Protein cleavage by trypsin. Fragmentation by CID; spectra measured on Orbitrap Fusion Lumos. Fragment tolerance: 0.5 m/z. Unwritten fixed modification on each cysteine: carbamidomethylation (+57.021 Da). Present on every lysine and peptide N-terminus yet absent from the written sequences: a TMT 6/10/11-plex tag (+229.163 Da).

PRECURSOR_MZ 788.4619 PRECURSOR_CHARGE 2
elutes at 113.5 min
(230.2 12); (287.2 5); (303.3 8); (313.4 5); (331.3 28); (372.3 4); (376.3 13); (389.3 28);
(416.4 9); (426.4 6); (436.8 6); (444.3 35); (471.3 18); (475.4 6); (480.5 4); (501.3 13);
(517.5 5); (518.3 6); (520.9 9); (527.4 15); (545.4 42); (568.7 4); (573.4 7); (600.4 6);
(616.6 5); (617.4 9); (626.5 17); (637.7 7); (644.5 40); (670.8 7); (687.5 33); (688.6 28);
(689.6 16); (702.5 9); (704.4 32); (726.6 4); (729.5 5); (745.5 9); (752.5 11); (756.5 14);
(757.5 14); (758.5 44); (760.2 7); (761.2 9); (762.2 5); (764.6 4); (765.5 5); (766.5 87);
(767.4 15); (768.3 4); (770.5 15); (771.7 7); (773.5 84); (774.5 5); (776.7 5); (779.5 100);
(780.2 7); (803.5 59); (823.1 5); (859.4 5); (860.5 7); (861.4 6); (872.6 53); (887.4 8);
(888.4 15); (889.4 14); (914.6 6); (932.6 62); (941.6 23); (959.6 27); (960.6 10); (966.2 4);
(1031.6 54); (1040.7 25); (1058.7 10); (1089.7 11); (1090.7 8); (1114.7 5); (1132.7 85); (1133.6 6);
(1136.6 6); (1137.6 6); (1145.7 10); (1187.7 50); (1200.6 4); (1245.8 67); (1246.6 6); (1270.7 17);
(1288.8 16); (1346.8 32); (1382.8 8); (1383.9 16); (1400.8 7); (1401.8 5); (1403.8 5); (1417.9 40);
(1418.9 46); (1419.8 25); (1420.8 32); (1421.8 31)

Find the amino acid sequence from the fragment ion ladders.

At charge 2+, a precursor m/z of 788.4619 gives a neutral mass of 1574.909 Da.

y series, reading in from the C-terminus, initial value water plus a proton (19.018):
y(n) 389.3: +370.3 = residues left unassigned
y(n) 518.3: +129.0 = E
y(n) 617.4: +99.1 = V
y(n) 704.4: +87.0 = S
y(n) 803.5: +99.1 = V
y(n) 932.6: +129.1 = E
y(n) 1031.6: +99.0 = V
y(n) 1132.7: +101.1 = T
y(n) 1245.8: +113.1 = L/I
Subtracting the last y ion from MH+: 330.1 = T with the terminal +229.16

b-ion series, N-terminus onward, starting at 1.007 (a proton):
b1 331.3: +330.3 = T with the terminal +229.16
b2 444.3: +113.0 = L/I
b3 545.4: +101.1 = T
b4 644.5: +99.1 = V
b5 773.5: +129.0 = E
b6 872.6: +99.1 = V
b7 959.6: +87.0 = S
b8 1058.7: +99.1 = V
b9 1187.7: +129.0 = E
b10 1288.8: +101.1 = T
b11 1401.8: +113.0 = L/I
MH+ less water exceeds the last b ion by 156.1, corresponding to R

The matched sequence, TLTVEVSVETIR, has a theoretical mass of 1574.908 Da. Caveat: nothing in these steps tells L from I.

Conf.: 99%
Labelled peaks:
a1: 303.3
b1: 331.3
y3-NH3: 372.3
y3: 389.3
a2: 416.4
b2-H2O: 426.4
b2: 444.3
y4-NH3: 501.3
a3: 517.5
y4: 518.3
b3-H2O: 527.4
b3: 545.4
y5-NH3: 600.4
a4: 616.6
y5: 617.4
b4-H2O: 626.5
b4: 644.5
y6: 704.4
a5: 745.5
b5-NH3: 756.5
b5: 773.5
b5 13C: 774.5
prec-H2O(2+): 779.5
y7: 803.5
b6: 872.6
y8-H2O: 914.6
y8: 932.6
b7-H2O: 941.6
b7: 959.6
b7 13C: 960.6
y9: 1031.6
b8-H2O: 1040.7
b8: 1058.7
y10-H2O: 1114.7
y10: 1132.7
y10 13C: 1133.6
b9: 1187.7
y11: 1245.8
y11 13C: 1246.6
b10-H2O: 1270.7
b10: 1288.8
b11-H2O: 1383.9
b11: 1401.8